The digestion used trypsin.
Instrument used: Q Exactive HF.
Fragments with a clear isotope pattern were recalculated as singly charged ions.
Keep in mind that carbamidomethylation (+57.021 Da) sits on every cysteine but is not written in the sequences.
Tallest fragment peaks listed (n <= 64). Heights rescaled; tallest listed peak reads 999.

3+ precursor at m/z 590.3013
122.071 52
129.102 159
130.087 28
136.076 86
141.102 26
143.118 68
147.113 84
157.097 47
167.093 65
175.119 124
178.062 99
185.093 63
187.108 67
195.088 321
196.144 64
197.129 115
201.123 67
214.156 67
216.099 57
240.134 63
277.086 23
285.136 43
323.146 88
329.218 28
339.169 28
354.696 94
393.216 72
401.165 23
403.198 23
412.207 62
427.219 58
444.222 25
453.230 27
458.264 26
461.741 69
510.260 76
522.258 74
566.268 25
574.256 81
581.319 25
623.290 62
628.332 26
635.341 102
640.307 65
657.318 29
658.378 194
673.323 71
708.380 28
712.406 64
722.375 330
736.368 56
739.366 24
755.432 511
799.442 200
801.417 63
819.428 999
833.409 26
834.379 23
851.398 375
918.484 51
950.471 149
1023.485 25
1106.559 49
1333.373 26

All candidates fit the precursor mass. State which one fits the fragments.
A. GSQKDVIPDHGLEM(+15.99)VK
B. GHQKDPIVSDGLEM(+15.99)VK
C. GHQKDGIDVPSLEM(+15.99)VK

C = GHQKDGIDVPSLEM(+15.99)VK. Matched b and y ions stand at 4 for A, 8 for B and 14 for C.

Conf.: almost certain
Annotation: 129.102 -> y1-H2O, 130.087 -> y1-NH3, 147.113 -> y1, 157.097 -> PS-CO internal, 167.093 -> a2, 185.093 -> PS internal, 195.088 -> b2, 197.129 -> VP internal, 201.123 -> SL internal, 277.086 -> EM(+15.99) internal, 323.146 -> b3, 329.218 -> y3-CH4SO, 393.216 -> y3, 401.165 -> DGID internal, 427.219 -> PSLE internal, 458.264 -> y4-CH4SO, 522.258 -> y4, 566.268 -> b5, 574.256 -> PSLEM(+15.99) internal, 623.290 -> b6, 635.341 -> y5, 658.378 -> y6-CH4SO, 673.323 -> PSLEM(+15.99)V internal, 708.380 -> a7, 722.375 -> y6, 736.368 -> b7, 755.432 -> y7-CH4SO, 801.417 -> y7-H2O, 819.428 -> y7, 834.379 -> b8-NH3, 851.398 -> b8, 918.484 -> y8, 950.471 -> b9